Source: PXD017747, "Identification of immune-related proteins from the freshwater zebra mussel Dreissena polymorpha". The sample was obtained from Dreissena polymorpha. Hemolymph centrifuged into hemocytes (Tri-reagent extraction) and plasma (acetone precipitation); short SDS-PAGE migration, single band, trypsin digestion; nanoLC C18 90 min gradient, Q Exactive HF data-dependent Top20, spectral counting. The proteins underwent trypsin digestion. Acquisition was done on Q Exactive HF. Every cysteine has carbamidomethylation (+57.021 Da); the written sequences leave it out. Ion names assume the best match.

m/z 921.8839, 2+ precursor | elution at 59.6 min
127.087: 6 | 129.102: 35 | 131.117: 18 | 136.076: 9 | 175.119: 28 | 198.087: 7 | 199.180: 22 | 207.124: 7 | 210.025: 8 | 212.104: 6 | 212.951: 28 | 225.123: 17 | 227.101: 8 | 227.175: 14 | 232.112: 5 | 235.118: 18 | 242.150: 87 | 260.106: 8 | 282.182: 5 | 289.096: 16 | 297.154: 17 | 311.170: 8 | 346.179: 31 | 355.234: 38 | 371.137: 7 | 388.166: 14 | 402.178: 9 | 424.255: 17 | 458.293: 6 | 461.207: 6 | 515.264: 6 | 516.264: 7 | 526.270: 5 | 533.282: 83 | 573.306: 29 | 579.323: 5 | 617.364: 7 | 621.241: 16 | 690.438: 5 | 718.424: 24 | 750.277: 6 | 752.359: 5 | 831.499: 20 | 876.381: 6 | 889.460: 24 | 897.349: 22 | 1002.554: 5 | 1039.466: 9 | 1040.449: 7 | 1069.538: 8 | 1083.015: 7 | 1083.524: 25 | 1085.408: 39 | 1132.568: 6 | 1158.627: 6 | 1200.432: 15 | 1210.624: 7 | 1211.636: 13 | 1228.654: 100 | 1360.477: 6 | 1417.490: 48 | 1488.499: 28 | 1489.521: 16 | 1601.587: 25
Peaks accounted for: [(175.12, "y(1) +R"), (346.18, "y(3) +NG"), (461.21, "y(4) +D"), (621.24, "y(5) +C"), (750.28, "y(6) +E"), (897.35, "y(7) +F"), (1085.41, "y(9) +GM"), (1200.43, "y(10) +D"), (1360.48, "y(11) +C"), (1417.49, "y(12) +G"), (1601.59, "y(14) +LA"), (242.15, "b(2) +IQ"), (355.23, "b(3) +L"), (225.12, "b(2)-NH3"), (289.10, "AGC internal"), (402.18, "LAGC internal")]
Assignment: IQLAGCDGMFECDNGR (confident, 99%)
Theoretical neutral mass: 1841.7495 Da; Share of listed intensity explained: 36%; Bond coverage: 12 of 15; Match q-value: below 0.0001; From protein: Uncharacterized protein (DPMN_025763, A0A9D4LS31); Protein positions: 520-535; Order not fixed by the main ion series: I1-Q2, G8-M9, N14-G15